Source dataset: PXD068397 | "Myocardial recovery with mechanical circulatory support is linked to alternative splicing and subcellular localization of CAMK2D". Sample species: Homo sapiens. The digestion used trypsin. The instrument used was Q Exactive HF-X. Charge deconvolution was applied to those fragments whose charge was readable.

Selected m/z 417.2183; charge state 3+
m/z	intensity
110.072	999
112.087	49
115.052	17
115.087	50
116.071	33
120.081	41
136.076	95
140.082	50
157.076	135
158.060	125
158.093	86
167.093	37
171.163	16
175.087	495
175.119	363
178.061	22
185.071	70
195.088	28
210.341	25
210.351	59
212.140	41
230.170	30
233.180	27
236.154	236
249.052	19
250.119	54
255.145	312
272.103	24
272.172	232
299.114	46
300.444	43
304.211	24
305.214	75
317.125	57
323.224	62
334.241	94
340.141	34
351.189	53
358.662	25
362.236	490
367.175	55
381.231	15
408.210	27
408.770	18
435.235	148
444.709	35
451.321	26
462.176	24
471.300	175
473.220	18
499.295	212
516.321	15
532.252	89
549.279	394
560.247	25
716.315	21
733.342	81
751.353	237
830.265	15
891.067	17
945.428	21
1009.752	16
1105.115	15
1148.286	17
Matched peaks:
- 175.119: y1 +R
- 272.172: y2 +P
- 435.235: y3 +Y
- 549.279: y4 +N
- 751.353: y5 +W(ox)
- 444.709: y6++ +H
- 362.236: b1 +(tmtpro)-G
- 499.295: b2 +H
- 351.189: b3++ +W(ox)
- 408.210: b4++ +N
- 158.093: y1-NH3
- 255.145: y2-NH3
- 532.252: y4-NH3
- 334.241: a1
- 471.300: a2
- 317.125: W(ox)N internal
- 340.141: HW(ox) internal
- 110.072: H immonium
- 112.087: R-NH3 immonium
- 136.076: Y immonium
- 305.214: intact tag
Possible identities:
#1 (tmtpro)-GHW(ox)NYPR (prob. 90%)
Molecular formula: C51[13C]7H81N15[15N]2O14; Calculated mass: 1248.6324 Da; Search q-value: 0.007; From protein: Laminin subunit alpha-2 (LAMA2, P24043); Location: 1096-1102; Neutral mass: 1248.633 Da; Residues whose order the peaks leave open: none